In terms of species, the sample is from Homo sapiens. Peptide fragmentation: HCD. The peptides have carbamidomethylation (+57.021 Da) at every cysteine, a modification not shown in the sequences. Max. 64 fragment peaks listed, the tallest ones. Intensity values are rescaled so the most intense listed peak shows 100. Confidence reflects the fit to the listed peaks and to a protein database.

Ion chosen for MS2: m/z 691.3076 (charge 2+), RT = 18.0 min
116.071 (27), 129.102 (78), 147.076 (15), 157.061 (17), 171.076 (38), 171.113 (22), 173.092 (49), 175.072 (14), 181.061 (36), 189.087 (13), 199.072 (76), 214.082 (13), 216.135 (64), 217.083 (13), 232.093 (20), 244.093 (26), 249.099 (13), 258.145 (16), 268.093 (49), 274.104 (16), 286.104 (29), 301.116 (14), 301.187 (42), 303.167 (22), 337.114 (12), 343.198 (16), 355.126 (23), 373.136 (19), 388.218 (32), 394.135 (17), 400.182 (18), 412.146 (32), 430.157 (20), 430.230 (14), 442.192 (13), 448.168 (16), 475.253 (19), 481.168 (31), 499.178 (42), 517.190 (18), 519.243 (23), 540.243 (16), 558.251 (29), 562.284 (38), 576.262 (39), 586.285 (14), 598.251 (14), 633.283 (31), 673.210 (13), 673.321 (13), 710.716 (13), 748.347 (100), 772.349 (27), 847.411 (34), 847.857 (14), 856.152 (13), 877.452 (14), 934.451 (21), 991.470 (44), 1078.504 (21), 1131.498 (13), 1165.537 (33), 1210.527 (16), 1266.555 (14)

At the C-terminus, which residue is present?
Proline, symbol P.

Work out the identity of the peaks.
116.071: y1 +P
173.092: y2 +G
301.187: y3 +K
388.218: y4 +S
475.253: y5 +S
562.284: y6 +S
748.347: y8 +GE
847.411: y9 +V
934.451: y10 +S
991.470: y11 +G
1078.504: y12 +S
1165.537: y13 +S
217.083: b2 +(ac)-SS
448.168: b5 +SSG
1266.555: b14
673.321: y7-18
199.072: b2-18
286.104: b3-18
373.136: b4-18
430.157: b5-18
517.190: b6-18
189.087: a2
147.076: internal SS-28
157.061: internal SS-18
175.072: internal SS
214.082: internal SSG-18
216.135: internal SK
232.093: internal SSG
274.104: internal GES
303.167: internal SSK

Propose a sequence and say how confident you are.
(ac)-SSSSGSVGESSSKGP (firm)

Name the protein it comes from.
Keratin, type I cytoskeletal 10 (KRT10, P13645), residues 568 to 582.